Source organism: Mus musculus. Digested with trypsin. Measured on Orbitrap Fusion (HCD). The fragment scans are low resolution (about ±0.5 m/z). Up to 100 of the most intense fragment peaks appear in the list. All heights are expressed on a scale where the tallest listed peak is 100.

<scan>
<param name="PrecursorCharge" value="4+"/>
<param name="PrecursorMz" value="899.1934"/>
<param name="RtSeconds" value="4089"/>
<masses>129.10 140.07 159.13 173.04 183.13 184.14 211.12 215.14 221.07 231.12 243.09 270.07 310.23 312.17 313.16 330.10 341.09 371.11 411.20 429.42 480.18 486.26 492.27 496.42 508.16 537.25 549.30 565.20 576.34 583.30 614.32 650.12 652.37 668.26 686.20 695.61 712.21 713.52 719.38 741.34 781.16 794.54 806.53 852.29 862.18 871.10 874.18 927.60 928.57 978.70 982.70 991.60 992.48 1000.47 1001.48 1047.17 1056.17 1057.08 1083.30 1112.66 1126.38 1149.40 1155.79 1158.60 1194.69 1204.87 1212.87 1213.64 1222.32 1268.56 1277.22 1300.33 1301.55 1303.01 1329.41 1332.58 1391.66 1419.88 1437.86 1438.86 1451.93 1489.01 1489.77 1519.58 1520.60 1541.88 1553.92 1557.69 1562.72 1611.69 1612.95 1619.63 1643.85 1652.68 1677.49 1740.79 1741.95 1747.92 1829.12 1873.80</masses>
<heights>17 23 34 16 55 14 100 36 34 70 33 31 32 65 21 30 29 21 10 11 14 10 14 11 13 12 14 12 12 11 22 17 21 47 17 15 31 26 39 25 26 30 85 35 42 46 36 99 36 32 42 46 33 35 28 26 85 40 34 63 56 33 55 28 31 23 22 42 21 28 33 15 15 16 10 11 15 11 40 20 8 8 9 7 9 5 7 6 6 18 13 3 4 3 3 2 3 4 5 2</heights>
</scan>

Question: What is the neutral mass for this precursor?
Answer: 3592.744 Da. Working: subtract the proton mass 1.00728 from the m/z, then multiply by 4.

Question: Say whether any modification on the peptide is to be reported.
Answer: None.

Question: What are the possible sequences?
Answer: IEGGNGNVATQQNSLEQLEPDYFKDMTPTIRK (prob. 0.99)

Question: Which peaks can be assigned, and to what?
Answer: 927.60 is b18++; 1056.17 is y17++; 1112.66 is y18++; 871.10 is b17++; 991.60 is y16++; 862.18 is b17-H2O++; 215.14 is a2; 243.09 is b2; 1277.22 is y21++; 1047.17 is y17-H2O++; 741.34 is b8; 614.32 is y5; 1611.69 is y13; 129.10 is y1-H2O; 1391.66 is y23++; 1612.95 is b16; 1562.72 is y27++; 1619.63 is y28++